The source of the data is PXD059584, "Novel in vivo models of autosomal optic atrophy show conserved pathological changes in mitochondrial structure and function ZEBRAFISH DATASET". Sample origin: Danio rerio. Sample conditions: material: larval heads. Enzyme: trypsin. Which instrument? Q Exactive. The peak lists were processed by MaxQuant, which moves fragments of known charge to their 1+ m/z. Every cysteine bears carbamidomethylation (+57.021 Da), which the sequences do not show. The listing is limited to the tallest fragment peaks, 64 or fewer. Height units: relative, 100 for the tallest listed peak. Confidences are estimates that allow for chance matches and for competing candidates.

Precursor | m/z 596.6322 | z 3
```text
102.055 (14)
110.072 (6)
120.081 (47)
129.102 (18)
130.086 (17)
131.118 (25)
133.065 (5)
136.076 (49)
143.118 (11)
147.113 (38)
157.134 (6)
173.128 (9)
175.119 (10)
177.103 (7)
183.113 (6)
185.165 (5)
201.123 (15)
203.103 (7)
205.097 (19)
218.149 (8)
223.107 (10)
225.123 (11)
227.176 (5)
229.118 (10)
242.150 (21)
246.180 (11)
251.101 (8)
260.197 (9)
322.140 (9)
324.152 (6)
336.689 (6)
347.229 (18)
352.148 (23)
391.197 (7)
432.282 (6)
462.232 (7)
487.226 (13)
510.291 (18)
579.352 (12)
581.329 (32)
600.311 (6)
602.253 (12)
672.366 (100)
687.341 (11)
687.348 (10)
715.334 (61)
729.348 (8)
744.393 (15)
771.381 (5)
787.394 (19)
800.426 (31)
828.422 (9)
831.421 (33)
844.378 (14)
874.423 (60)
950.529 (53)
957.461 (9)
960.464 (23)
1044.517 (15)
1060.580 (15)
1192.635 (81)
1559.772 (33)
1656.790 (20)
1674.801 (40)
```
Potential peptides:
1. IDSRNELESYAYSLK (almost certain, 99%)
Elemental formula: C78H122N20O28
Error: +0.6 ppm
Bond coverage: 11 of 14
Species: Danio rerio
Peak annotations:
- 147.113: y1
- 260.197: y2
- 347.229: y3
- 510.291: y4
- 581.329: y5
- 744.393: y6
- 831.421: y7
- 960.464: y8
- 1559.772: y13
- 1674.801: y14
- 229.118: b2
- 715.334: b6
- 828.422: b7
- 957.461: b8
- 129.102: y1-H2O
- 130.086: y1-NH3
- 771.381: y13-H2O++
- 1656.790: y14-H2O
- 201.123: a2
- 687.341: a6
- 800.426: a7
- 322.140: internal SYA
- 487.226: internal SRNE
- 102.055: E immonium
- 136.076: Y immonium